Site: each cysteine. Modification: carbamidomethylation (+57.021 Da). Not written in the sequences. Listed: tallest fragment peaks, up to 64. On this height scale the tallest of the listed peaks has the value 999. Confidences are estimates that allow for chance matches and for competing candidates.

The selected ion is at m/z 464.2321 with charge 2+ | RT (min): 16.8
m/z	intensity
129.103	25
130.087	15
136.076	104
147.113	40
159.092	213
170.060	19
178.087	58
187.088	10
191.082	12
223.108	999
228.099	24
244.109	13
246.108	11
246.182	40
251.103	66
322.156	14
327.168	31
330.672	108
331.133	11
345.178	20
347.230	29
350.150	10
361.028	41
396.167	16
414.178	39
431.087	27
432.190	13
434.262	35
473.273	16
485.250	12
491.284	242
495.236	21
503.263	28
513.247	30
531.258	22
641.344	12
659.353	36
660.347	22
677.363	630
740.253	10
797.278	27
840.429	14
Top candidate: SYWGSTVK (prob. 0.99)
PTMs: none
Monoisotopic mass: 926.4498 Da
Error: -0.1 ppm
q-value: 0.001
Measured neutral mass: 926.450 Da
Fragment matches: 147.113 (y1); 246.182 (y2); 347.230 (y3); 434.262 (y4); 491.284 (y5); 677.363 (y6); 840.429 (y7); 251.103 (b2); 129.103 (y1-H2O); 130.087 (y1-NH3); 473.273 (y5-H2O); 659.353 (y6-H2O); 330.672 (y6-NH3++); 223.108 (a2); 228.099 (internal-GST-H2O); 244.109 (internal-WG); 246.108 (internal-GST); 322.156 (internal-YW-CO); 345.178 (internal-GSTV); 350.150 (internal-YW); 432.190 (internal-WGST); 136.076 (imm(Y)); 159.092 (imm(W))

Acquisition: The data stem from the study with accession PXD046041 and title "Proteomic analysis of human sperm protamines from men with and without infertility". Organism(s): Homo sapiens. Sample conditions: material: sperm; extract: acid-extracted protamines, gel bands of protamine 1 and 2. Proteolytic enzyme: trypsin. Run on Orbitrap Fusion Lumos.